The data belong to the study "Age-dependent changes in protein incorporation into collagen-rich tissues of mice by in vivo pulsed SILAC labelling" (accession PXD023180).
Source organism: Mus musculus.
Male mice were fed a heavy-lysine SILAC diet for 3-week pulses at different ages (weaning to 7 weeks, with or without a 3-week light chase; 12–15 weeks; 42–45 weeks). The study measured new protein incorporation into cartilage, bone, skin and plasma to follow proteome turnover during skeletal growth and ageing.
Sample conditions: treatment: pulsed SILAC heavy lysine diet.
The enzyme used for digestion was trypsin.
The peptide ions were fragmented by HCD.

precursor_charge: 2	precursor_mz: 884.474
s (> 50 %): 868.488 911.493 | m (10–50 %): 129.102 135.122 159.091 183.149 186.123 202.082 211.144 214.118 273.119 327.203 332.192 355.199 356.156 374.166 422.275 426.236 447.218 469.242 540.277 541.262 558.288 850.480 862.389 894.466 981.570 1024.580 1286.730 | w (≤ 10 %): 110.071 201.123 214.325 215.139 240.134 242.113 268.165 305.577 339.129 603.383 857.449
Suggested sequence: NSATLAWLPPLR[Deamidated]DGGAK [highly likely]
Modified residues: citrullination on R12
Molecular formula: C79H126N22O24
Matched intensity: 55%
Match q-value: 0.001
Neutral mass: 1766.933 Da
Residues whose order the peaks leave open: N1-S2, L5-A6, P9-R12, G14-K17
Peak annotations: 332.192 y4+ | 447.218 y5+ | 911.493 y9+ | 1024.580 y10+ | 202.082 b2+ | 273.119 b3+ | 374.166 b4+ | 558.288 b6+ | 857.449 b8+ | 129.102 y1-H2O+ | 201.123 y2-NH3+ | 894.466 y9-NH3+ | 356.156 b4-H2O+ | 469.242 b5-H2O+ | 540.277 b6-H2O+ | 541.262 b6-NH3+ | 183.149 int. LP-CO | 211.144 int. LP | 215.139 int. TL | 159.091 immonium W